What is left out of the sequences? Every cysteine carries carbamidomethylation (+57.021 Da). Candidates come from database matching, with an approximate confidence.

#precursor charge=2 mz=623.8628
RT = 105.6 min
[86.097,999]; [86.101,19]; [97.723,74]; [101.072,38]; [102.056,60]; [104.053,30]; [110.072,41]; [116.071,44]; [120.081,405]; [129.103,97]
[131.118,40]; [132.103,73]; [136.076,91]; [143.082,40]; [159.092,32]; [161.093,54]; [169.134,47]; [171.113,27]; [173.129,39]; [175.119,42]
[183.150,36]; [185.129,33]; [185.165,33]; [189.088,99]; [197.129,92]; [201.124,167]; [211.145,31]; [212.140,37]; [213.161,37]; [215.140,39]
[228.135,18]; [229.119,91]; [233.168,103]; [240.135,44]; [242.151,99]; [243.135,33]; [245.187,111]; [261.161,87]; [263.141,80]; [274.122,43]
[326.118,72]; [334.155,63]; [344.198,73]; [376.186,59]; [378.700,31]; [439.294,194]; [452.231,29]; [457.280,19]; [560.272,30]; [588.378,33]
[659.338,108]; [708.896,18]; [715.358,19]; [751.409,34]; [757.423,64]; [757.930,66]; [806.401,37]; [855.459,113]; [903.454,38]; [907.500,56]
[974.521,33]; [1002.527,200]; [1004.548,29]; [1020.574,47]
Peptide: TSENKVPVFIL
Probability: 99%
Formula: C58H95N13O17
Monoisotopic mass: 1245.6969 Da
Error: +11.3 ppm
Bond coverage: 7 of 10
From protein: 5'-nucleotidase (NEMVEDRAFT_v1g243427, A7S7S9)
Protein positions: 177-187
Protein's organism: Nematostella vectensis
Precursor neutral mass: 1245.711 Da
Termini: one end was not made by the enzyme
Order taken from the database: T1-S2, E3-K5
Peak identities:
86.10 imm(L/I)
102.06 imm(E)
120.08 imm(F)
132.10 y1
161.09 a2
169.13 internal VP-CO
189.09 b2
197.13 internal VP
245.19 y2
261.16 internal FI
344.20 internal PVF
378.70 b7++
457.28 internal PVFI
560.27 b5
588.38 y5
659.34 b6
855.46 b8
1002.53 b9

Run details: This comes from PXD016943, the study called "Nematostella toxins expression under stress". In terms of species, the sample is from Nematostella vectensis. Three female polyps per tube frozen in liquid nitrogen, lysed in 8 M urea/400 mM ammonium bicarbonate, centrifuged, BCA assay; 10 µg protein analysed by LC-MS/MS on Q Exactive Plus, label-free quantification, technical triplicates. Conditions of this sample: material: whole polyps (3 females pooled); strain: North Carolina population; treatment: control (20 °C, normal conditions). Protease: trypsin. For these spectra the fragmentation method was HCD.